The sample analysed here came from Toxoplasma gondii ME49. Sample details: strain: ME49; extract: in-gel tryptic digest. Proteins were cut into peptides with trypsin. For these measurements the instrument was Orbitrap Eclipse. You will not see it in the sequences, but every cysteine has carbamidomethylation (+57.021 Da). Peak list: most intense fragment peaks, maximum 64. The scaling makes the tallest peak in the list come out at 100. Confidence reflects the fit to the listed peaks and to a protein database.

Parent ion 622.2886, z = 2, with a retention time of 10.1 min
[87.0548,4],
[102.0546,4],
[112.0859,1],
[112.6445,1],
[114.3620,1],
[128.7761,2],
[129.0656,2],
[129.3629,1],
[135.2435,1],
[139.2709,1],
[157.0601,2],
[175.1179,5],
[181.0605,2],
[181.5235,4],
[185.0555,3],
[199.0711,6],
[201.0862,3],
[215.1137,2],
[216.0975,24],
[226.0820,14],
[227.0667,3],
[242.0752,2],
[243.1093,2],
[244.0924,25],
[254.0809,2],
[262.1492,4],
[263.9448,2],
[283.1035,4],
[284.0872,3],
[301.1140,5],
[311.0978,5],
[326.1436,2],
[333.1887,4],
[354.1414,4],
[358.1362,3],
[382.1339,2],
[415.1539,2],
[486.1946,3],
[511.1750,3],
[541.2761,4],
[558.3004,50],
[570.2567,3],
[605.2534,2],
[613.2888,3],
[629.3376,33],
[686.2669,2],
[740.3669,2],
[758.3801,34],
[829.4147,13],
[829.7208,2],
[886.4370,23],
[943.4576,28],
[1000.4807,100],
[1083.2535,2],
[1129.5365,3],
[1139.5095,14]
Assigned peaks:
y1 +R: 175.1179
y2 +S: 262.1492
y3 +A: 333.1887
y5 +PQ: 558.3004
y6 +A: 629.3376
y7 +E: 758.3801
y8 +A: 829.4147
y9 +G: 886.4370
y10 +G: 943.4576
y11 +G: 1000.4807
y12 +E: 1129.5365
b2 +NE: 244.0924
b3 +G: 301.1140
b4 +G: 358.1362
b5 +G: 415.1539
b6 +A: 486.1946
b8 +EA: 686.2669
y5-NH3: 541.2761
y7-H2O: 740.3669
b2-H2O: 226.0820
b2-NH3: 227.0667
b3-H2O: 283.1035
b3-NH3: 284.0872
a1: 87.0548
a2: 216.0975
p-H2O++: 613.2888
int GA: 129.0656
int AE: 201.0862
int GGGA: 243.1093
imm(E): 102.0546
imm(R-NH3): 112.0859
Top candidate: NEGGGAEAPQASR
Confidence: 99%
PTMs: none
Elemental formula: C48H78N18O21
Theoretical neutral mass: 1242.5589 Da
Error: +3.0 ppm
Backbone bonds with an ion: 11 of 12
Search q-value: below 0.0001
Protein match: Activating signal cointegrator 1 complex subunit 3 family 1 ASCC3L1, putative (TGME49_223390, S8G5E6)
Taxon: Toxoplasma gondii
Order not shown by the fragments: P9-Q10